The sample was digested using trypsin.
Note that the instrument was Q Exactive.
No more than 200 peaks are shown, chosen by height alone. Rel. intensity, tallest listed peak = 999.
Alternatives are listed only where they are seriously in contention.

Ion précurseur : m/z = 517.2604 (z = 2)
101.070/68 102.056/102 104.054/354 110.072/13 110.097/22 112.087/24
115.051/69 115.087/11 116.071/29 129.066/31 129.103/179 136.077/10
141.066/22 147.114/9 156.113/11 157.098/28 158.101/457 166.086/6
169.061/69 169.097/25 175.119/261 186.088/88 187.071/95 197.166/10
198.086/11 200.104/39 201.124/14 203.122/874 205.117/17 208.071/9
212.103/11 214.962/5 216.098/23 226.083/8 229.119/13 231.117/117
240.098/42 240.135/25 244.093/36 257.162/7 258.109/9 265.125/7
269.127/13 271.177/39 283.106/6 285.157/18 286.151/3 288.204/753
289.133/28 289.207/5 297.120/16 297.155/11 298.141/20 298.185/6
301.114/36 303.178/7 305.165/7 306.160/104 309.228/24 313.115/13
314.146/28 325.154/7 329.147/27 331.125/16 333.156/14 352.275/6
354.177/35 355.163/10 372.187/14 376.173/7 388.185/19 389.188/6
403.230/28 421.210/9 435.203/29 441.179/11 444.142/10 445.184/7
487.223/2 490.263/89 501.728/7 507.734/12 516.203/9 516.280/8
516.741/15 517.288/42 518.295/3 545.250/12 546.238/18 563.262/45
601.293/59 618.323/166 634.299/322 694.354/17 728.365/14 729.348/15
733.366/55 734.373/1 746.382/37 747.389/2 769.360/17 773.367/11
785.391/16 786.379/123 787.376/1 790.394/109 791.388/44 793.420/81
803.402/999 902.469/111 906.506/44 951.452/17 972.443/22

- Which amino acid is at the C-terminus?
  R, arginine.

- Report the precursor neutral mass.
  First m/z − 1.00728, then × 2: 1032.506 Da.

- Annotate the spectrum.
  y1 +R = 175.119, y2 +L = 288.204, y3 +D = 403.230, y4 +S = 490.263, y5 +Q = 618.323, y6 +Q = 746.382, y7 +G = 803.402, y8 +V = 902.469, b2 +MV = 231.117, y2-NH3 = 271.177, y5-NH3 = 601.293, y6-H2O = 728.365, y6-NH3 = 729.348, y7-H2O = 785.391, y7-NH3 = 786.379, a2 = 203.122, VG-CO internal = 129.103, VG internal = 157.098, GQ internal = 186.088, QS-H2O internal = 198.086, DL-CO internal = 201.124, QS internal = 216.098, DL internal = 229.119, VGQ internal = 285.157, QSD-H2O internal = 313.115, GQQ internal = 314.146, QSD internal = 331.125, imm. Q = 101.070, imm. M = 104.054, imm. R-NH3 = 112.087, y2 isotope = 289.207, y6 isotope = 747.389, y7-NH3 isotope = 787.376

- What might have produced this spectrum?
  MVGQQSDLR
Confidence: 0.99
Alternative assignments: none
Likely co-fragmented peptide: GGEGVAQEMR, charge 2, m/z 517.24; its peaks: b2 = 115.051, b3 = 244.093, b4 = 301.114, y2 = 306.160, y3 = 435.203, y4 = 563.262, y5 = 634.299, y6 = 733.366, y7 = 790.394